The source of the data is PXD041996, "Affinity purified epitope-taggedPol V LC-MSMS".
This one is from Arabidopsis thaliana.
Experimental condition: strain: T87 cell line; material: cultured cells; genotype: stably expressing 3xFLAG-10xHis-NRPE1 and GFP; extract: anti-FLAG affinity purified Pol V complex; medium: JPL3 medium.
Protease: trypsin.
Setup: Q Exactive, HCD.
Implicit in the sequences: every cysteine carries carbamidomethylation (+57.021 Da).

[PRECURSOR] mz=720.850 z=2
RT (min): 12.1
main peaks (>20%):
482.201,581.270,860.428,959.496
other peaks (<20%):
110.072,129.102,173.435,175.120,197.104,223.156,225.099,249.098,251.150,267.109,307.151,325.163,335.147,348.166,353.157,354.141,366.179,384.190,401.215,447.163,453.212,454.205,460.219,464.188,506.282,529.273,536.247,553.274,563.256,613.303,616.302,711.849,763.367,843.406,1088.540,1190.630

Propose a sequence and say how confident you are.
GASHEVPFSQPER (prob. 99%)

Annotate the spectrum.
860.428 (y_7) | 482.201 (b_5) | 959.496 (y_8) | 581.270 (b_6) | 1088.540 (y_9) | 110.072 (imm. H) | 454.205 (a_5) | 353.157 (b_4) | 325.163 (a_4) | 553.274 (a_6) | 401.215 (y_3) | 613.303 (y_10²⁺) | 267.109 (HE internal) | 354.141 (SHE internal) | 175.120 (y_1) | 225.099 (SH internal) | 384.190 (y_3-NH3) | 335.147 (b_4-H2O) | 464.188 (b_5-H2O) | 197.104 (SH-CO internal) | 348.166 (HEV-H2O internal) | 563.256 (b_6-H2O) | 616.302 (y_5) | 843.406 (y_7-NH3) | 366.179 (HEV internal) | 460.219 (PFSQ internal) | 711.849 (prec-H2O²⁺) | 453.212 (SHEV internal) | 529.273 (y_4) | 249.098 (HE-H2O internal)

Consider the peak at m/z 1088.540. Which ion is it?
The m/z 1088.540 peak is y_9, meaning the last 9 residues (EVPFSQPER), charge 1+.